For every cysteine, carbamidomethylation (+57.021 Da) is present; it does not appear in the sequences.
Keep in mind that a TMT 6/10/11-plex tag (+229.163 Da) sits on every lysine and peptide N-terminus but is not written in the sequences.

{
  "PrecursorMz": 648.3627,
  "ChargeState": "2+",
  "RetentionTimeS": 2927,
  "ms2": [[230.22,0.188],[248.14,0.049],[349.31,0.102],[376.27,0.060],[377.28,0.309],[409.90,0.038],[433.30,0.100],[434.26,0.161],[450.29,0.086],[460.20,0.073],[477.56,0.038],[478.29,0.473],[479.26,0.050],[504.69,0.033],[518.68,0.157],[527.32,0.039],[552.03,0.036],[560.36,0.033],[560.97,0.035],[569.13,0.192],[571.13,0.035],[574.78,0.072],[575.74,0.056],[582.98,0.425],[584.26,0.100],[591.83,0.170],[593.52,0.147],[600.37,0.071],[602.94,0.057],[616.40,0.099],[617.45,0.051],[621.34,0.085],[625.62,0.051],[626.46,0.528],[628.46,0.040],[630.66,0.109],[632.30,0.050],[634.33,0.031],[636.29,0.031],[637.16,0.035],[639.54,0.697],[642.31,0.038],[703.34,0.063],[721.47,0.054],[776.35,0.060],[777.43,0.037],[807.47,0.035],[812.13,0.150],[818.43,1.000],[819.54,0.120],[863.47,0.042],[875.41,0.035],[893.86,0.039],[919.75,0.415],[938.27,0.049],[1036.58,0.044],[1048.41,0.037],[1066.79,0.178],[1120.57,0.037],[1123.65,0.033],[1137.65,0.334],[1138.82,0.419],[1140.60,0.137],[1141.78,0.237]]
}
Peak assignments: y1 +K = 376.27; y2 +G = 433.30; y3 +C = 593.52; y4 +Q = 721.47; y5 +P = 818.43; y5 2+ = 409.90; y6 +T = 919.75; b1 +F = 377.28; b2 +T = 478.29; b5 +PQC = 863.47; a1 = 349.31; a2 = 450.29; parent-H2O 2+ = 639.54; b2 M+1 = 479.26; y5 M+1 = 819.54
Putative peptide: FTPQCGK (very high, 99%)
PTMs: only the fixed ones | Formula: C52[13C]8H96N12[15N]2O15S | Calculated mass: 1294.7109 Da | Precursor mass error: -0.1 ppm | Intensity explained: 42% | Precursor neutral mass: 1294.711 Da

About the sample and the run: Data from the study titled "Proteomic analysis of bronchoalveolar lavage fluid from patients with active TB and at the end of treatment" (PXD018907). In terms of species, the sample is from Homo sapiens. Recorded for this sample: material: bronchoalveolar lavage fluid supernatant; mixed groups: active TB pretreatment and end of treatment in one TMT set; extract: albumin and IgG depleted, C18 StageTip fractionated peptides; fraction: fraction 7. Protein cleavage by trypsin. Measured on Orbitrap Fusion Lumos (CID). Fragments were measured at unit resolution, so match them within 0.5 m/z.